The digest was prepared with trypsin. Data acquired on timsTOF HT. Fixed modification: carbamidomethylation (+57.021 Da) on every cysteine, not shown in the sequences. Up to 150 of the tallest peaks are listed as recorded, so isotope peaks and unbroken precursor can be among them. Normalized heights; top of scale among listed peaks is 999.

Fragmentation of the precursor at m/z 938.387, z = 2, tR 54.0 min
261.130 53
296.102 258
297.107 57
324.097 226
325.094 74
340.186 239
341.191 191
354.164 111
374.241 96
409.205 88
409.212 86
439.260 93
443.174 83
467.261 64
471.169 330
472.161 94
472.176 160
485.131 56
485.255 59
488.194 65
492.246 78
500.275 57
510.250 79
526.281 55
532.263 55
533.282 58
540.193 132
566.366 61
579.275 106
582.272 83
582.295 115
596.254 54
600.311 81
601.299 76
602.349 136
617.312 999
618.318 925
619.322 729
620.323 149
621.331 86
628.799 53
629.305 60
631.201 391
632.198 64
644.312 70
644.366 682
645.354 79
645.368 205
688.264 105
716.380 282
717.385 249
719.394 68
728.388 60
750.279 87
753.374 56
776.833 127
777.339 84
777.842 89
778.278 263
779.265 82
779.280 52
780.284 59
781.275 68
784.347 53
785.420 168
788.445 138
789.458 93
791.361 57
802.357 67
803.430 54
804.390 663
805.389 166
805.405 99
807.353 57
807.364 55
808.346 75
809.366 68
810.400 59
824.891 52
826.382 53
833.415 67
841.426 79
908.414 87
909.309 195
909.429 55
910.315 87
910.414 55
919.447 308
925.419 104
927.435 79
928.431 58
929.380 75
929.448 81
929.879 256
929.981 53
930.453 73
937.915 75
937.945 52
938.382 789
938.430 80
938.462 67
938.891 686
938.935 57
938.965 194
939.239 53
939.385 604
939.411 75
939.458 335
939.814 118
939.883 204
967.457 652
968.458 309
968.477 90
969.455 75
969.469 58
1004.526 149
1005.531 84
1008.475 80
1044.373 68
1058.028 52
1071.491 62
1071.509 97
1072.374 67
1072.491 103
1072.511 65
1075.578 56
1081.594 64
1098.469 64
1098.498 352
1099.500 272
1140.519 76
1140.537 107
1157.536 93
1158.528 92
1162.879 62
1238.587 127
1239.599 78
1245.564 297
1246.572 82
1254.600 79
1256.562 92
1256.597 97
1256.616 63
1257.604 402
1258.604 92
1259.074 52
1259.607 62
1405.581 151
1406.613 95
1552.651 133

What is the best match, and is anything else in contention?
#1 CYFCFMYCPEGTIK, probability 0.99

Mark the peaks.
938.382 is prec^2 | 938.891 is prec^2 iso1 | 644.366 is y6 | 804.390 is y7 | 967.457 is y8 | 631.201 is b4 | 1098.498 is y9 | 471.169 is b3 | 968.458 is y8 iso1 | 1245.564 is y10 | 1099.500 is y9 iso1 | 778.278 is b5 | 296.102 is a2 | 929.879 is prec-NH3^2 | 324.097 is b2 | 645.368 is y6 iso1 | 909.309 is b6 | 805.389 is y7 iso1 | 472.176 is b3 iso1 | 1405.581 is y11 | 1552.651 is y12 | 776.833 is y12^2 | 777.842 is y12^2 iso2 | 910.315 is b6 iso1 | 777.339 is y12^2 iso1 | 443.174 is a3 | 1246.572 is y10 iso1 | 929.380 is prec-H2O^2 | 969.455 is y8 iso2 | 1044.373 is a7 | 1072.374 is b7 | 632.198 is b4 iso1 | 969.469 is y8 iso2 | 297.107 is a2 iso1 | 779.280 is b5 iso1

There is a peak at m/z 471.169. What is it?
Peak at m/z 471.169, assigned b3: the first 3 residues (CYF), charge 1+.

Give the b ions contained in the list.
b2, b3, b4, b5, b6 and b7.